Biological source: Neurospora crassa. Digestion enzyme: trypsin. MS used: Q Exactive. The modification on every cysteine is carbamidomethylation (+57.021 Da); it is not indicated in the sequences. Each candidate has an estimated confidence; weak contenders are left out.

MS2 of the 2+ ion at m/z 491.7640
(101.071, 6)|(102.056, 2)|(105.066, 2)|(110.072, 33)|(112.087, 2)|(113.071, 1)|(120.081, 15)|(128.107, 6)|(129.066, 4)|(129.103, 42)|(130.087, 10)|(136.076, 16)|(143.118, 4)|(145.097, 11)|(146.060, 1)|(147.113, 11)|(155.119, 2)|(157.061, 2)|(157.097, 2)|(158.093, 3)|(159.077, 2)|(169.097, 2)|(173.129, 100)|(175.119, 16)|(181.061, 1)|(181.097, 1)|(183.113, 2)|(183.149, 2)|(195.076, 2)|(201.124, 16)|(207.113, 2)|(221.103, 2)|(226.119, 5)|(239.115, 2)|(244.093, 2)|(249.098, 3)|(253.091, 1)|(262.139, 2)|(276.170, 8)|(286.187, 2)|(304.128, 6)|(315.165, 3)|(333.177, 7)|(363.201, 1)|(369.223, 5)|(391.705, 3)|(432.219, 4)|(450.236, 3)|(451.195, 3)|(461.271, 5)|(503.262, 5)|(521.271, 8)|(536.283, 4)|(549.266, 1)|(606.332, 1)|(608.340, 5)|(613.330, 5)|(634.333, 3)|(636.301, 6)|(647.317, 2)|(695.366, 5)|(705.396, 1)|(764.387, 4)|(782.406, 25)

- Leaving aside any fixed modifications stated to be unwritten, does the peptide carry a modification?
  Negative.

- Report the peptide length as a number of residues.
  Residue count: 9.

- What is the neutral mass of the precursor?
  Multiplying (m/z − 1.00728) by 2 gives a neutral mass of 981.513 Da.

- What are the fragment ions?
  {"y1 +K": 147.113, "y2 +D": 262.139, "y3 +A": 333.177, "y4 +K": 461.271, "y5 +F": 608.340, "y6 +S": 695.366, "y7 +S": 782.406, "y7++": 391.705, "b2 +SI": 201.124, "y1-H2O": 129.103, "y1-NH3": 130.087, "y3-H2O": 315.165, "y7-H2O": 764.387, "b2-H2O": 183.113, "a2": 173.129, "internal-FK": 276.170, "internal-SFK": 363.201, "internal-SSFK": 450.236, "imm. F": 120.081}

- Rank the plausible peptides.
  SISSFKADK, very high, 99%

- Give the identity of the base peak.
  For m/z 173.129, the assignment is a2: the first 2 residues (SI), charge 1+, minus CO.

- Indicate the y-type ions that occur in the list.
  y1, y2, y3, y4, y5, y6 and y7.

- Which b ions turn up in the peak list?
  b2.

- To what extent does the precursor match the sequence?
  Referenced to the computed m/z of 491.7638, the error is +0.3 ppm.